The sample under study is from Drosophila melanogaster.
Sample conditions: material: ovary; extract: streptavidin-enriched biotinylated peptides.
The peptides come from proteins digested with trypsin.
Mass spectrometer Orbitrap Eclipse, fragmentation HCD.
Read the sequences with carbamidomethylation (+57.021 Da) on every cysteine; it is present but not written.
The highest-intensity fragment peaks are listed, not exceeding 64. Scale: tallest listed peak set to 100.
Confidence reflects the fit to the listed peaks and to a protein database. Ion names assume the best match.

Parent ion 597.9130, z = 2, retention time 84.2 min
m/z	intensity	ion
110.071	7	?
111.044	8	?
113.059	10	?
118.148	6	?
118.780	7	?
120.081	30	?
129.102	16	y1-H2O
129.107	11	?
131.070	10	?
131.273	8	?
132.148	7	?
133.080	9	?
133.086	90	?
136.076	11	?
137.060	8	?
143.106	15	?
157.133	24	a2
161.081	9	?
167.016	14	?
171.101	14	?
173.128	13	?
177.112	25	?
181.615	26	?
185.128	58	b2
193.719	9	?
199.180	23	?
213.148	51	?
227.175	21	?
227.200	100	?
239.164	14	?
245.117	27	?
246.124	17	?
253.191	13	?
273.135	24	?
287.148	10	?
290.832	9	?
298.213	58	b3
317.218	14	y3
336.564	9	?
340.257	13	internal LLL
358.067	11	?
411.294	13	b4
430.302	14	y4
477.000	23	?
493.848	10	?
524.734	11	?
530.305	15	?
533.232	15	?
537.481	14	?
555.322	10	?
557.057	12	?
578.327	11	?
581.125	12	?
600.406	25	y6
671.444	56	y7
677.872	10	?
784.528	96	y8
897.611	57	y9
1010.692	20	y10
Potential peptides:
* IALLLAGIIGLK	very strong
Molecular formula: C58H107N13O13; Precursor mass error: +0.3 ppm; Matched intensity: 36%; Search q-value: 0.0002; Order taken from the database: I1-A2, G7-I8, G10-K12